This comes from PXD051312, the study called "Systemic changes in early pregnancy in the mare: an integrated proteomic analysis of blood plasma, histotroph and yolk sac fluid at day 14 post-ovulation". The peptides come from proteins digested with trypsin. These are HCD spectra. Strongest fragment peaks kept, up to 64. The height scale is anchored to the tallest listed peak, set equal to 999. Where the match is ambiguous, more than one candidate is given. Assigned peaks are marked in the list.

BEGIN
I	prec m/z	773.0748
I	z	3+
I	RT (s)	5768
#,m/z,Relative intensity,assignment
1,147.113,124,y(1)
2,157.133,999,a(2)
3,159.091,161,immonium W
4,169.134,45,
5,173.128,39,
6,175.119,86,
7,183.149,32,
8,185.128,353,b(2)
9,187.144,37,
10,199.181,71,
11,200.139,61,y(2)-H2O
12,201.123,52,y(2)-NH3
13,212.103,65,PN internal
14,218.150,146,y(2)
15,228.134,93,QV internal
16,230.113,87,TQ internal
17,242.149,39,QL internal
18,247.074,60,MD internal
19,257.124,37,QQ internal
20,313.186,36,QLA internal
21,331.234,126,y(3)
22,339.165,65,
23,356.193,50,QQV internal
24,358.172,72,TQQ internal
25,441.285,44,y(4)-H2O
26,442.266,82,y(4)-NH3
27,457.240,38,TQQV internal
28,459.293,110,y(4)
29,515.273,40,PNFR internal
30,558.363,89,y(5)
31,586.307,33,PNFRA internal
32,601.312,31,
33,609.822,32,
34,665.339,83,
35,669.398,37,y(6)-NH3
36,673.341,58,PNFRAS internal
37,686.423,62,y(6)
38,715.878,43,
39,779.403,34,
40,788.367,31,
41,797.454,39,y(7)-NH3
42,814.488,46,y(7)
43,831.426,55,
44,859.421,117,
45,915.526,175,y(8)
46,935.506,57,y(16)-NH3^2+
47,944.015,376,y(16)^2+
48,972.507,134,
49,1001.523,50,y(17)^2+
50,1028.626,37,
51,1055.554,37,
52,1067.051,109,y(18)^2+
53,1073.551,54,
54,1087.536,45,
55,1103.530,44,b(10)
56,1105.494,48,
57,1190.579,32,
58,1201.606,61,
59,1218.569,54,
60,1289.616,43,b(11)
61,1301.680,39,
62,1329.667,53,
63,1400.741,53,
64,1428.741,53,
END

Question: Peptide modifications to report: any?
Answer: No.

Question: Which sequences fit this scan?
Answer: AIMDPNFRASWITQQVQLAK
Est. probability: 0.99
Lower-ranked matches: -

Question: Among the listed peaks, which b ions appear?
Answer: b2, b10 and b11.

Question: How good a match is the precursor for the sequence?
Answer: -1.0 ppm, based on a calculated m/z of 773.0756.